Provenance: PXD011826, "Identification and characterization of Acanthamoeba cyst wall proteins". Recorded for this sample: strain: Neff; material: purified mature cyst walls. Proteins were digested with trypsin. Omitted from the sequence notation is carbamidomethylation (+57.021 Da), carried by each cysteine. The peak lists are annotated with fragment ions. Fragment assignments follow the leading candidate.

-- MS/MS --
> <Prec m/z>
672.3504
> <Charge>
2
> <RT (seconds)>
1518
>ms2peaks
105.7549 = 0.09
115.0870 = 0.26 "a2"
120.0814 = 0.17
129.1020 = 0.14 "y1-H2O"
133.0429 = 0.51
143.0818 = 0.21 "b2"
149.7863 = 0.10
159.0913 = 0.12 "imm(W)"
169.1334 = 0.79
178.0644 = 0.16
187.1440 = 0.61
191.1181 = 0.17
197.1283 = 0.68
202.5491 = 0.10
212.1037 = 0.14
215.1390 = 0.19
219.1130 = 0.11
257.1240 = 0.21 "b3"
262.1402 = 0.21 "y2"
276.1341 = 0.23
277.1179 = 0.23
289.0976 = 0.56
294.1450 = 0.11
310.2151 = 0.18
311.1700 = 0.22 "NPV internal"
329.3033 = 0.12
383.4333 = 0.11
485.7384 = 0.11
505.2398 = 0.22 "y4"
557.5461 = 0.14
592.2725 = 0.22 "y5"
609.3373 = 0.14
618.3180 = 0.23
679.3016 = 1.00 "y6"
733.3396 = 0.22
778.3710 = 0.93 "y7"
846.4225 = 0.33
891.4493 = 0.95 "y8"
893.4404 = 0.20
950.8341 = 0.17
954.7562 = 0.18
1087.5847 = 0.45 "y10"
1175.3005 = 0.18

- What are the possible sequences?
  AANPVIVSSGWDK
Confidence: 0.99

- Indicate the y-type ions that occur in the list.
  y2, y4, y5, y6, y7, y8 and y10.

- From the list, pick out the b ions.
  b2 and b3.